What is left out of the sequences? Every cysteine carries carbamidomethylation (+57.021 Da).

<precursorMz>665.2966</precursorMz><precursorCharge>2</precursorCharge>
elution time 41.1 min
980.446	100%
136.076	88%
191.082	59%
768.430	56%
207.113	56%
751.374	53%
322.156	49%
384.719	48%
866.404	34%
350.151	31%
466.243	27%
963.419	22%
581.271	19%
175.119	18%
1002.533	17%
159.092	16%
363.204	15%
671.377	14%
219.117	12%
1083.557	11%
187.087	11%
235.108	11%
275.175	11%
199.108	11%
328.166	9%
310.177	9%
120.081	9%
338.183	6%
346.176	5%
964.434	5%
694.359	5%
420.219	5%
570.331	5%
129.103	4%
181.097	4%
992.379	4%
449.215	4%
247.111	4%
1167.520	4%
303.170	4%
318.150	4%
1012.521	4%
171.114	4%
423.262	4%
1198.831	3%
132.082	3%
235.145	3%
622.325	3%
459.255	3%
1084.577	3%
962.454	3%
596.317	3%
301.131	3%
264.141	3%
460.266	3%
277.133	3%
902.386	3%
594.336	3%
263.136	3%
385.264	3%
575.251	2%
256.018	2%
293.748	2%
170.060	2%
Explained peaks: 175.119 is y1; 338.183 is y2; 466.243 is y3; 581.271 is y4; 694.359 is y5; 751.374 is y6; 866.404 is y7; 980.446 is y8; 350.151 is b2; 449.215 is y3-NH3; 963.419 is y8-NH3; 575.251 is y9-NH3++; 322.156 is a2; 171.114 is internal-GL; 301.131 is internal-WN; 136.076 is imm(Y); 159.092 is imm(W)
Call: YWNDGLDQYR
Estimated confidence: near certain, 99%
Modifications: none
Chemical formula: C60H80N16O19
Mass error: +0.1 ppm
Backbone bonds with an ion: 8 of 9
Species: Homo sapiens
Order not shown by the fragments: Y1-W2

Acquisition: The sample under study is from Homo sapiens. Precursor fragmentation: HCD.